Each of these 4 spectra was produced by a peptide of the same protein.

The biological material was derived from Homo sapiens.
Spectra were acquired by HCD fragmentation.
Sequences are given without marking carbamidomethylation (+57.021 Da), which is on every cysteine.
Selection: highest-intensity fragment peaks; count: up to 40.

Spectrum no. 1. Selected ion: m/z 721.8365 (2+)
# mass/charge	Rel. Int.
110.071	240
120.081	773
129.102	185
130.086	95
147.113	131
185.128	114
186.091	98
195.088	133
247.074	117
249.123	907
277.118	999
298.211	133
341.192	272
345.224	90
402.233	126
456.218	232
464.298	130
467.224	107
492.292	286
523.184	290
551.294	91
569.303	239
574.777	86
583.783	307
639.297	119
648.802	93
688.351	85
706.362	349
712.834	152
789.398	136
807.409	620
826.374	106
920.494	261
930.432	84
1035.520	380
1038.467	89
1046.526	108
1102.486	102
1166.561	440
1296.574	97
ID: FEMDITHLDGHK - very strong, 99%
Ions assigned:
110.071	H immonium
120.081	F immonium
129.102	y1-H2O
130.086	y1-NH3
147.113	y1
195.088	int. GH
247.074	int. MD
249.123	a2
277.118	b2
341.192	y3
456.218	y4
467.224	int. DITH
523.184	b4
551.294	y5-H2O
569.303	y5
574.777	y10-H2O++
583.783	y10++
639.297	y11-H2O++
688.351	y6-H2O
706.362	y6
712.834	precursor-H2O++
789.398	y7-H2O
807.409	y7
920.494	y8
1035.520	y9
1102.486	b9
1166.561	y10
1296.574	b11

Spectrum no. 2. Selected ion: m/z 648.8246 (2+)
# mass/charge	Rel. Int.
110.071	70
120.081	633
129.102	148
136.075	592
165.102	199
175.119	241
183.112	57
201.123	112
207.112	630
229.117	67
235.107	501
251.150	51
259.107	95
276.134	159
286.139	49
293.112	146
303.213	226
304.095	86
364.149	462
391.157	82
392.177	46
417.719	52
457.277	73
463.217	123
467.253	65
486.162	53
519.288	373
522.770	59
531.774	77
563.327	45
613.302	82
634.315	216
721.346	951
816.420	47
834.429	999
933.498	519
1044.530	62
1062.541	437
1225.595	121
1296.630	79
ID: AYEVLSDSEKR - very strong, 99%
Ions assigned:
136.075	Y immonium
175.119	y1
183.112	int. LS-H2O
201.123	int. LS
207.112	a2
229.117	int. EV
235.107	b2
293.112	int. YE
303.213	y2
364.149	b3
417.719	y7++
463.217	b4
467.253	y8++
519.288	y4
522.770	y9-H2O++
531.774	y9++
613.302	y10++
634.315	y5
721.346	y6
816.420	y7-H2O
834.429	y7
933.498	y8
1044.530	y9-H2O
1062.541	y9
1225.595	y10

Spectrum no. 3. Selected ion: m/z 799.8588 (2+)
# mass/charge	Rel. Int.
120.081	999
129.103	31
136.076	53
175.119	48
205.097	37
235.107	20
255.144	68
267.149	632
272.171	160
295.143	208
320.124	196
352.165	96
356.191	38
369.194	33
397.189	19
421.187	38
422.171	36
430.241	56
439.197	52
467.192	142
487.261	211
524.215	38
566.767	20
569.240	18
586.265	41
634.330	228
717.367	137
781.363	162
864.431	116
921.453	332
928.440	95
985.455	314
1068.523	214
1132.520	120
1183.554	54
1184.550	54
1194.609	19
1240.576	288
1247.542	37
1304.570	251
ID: FFGDFGFM(ox)FGGTPR - very strong, 99%
Ions assigned:
120.081	F immonium
175.119	y1
205.097	int. FG
255.144	y2-NH3
267.149	a2
272.171	y2
295.143	b2
320.124	int. FGD
352.165	b3
356.191	y3-NH3
430.241	y4
439.197	a4
467.192	b4
487.261	y5
566.767	y10++
634.330	y6
717.367	y7-CH4SO
781.363	y7
864.431	y8-CH4SO
921.453	y9-CH4SO
928.440	y8
985.455	y9
1068.523	y10-CH4SO
1132.520	y10
1183.554	y11-CH4SO
1184.550	y11-CH4SO isotope
1240.576	y12-CH4SO
1247.542	y11
1304.570	y12

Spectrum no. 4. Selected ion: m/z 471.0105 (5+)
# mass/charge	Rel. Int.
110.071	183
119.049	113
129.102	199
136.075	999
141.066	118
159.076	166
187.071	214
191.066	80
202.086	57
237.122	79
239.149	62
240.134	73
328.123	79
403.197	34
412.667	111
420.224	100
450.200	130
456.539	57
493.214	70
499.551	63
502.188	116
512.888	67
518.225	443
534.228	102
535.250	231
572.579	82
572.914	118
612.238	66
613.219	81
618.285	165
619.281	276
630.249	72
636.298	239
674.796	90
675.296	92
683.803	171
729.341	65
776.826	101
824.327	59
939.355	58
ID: KQYDTYGEEGLKDGHQSSHGD - very strong, 99%
Ions assigned:
110.071	H immonium
136.075	Y immonium
159.076	int. GE-CO
187.071	int. GE
191.066	y2
239.149	b2-H2O
240.134	b2-NH3
328.123	y3
403.197	b3-NH3
412.667	y8++
420.224	b3
493.214	b8++
502.188	y5
518.225	y15+++
534.228	y10++
535.250	b4
572.579	y16+++
572.914	y16+++ isotope
612.238	y6-H2O
613.219	y6-NH3
618.285	b5-H2O
619.281	y12++
630.249	y6
636.298	b5
674.796	y13-H2O++
675.296	y13-H2O++ isotope
683.803	y13++
776.826	y15++
824.327	y8
939.355	y9

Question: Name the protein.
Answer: DnaJ homolog subfamily B member 11 (DNAJB11, Q9UBS4).

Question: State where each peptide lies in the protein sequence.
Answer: AYEVLSDSEKR (73-83), KQYDTYGEEGLKDGHQSSHGD (84-104), FFGDFGFMFGGTPR (109-122), FEMDITHLDGHK (273-284).

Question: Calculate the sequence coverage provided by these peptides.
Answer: Coverage: 58 of 358 residues, 16%.